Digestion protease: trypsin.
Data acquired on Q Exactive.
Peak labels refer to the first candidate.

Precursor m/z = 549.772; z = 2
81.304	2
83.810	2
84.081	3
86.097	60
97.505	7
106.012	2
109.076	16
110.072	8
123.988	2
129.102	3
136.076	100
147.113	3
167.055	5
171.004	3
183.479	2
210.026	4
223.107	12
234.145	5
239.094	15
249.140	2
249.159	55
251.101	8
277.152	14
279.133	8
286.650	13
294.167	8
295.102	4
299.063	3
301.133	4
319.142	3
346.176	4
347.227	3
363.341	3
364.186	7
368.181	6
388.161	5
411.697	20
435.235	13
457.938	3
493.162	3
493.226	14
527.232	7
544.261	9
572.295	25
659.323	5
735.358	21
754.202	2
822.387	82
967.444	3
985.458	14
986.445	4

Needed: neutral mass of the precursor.
The expression (m/z − 1.00728) × 2 evaluates to 1097.529 Da.

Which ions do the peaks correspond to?
y2 +PY at 279.13, y3 +R at 435.24, y4 +H at 572.30, y4^2+ at 286.65, y5 +Y at 735.36, y5^2+ at 368.18, y6 +S at 822.39, y6^2+ at 411.70, y7 +Y at 985.46, y7^2+ at 493.23, b2 +LY at 277.15, b3 +S at 364.19, y7-H2O at 967.44, b3-H2O at 346.18, a2 at 249.16, internal-YS-CO at 223.11, internal-YS at 251.10, internal-HR at 294.17, internal-SYH at 388.16, internal-SYHR at 544.26, imm. L/I at 86.10, imm. H at 110.07, imm. Y at 136.08

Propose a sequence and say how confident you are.
LYSYHRPY - confident

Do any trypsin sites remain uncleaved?
No.

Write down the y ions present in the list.
y2, y3, y4, y5, y6 and y7.

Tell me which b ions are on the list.
b2 and b3.

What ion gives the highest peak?
Ion: imm. Y. m/z: 136.076. Corresponds to the immonium ion of tyrosine.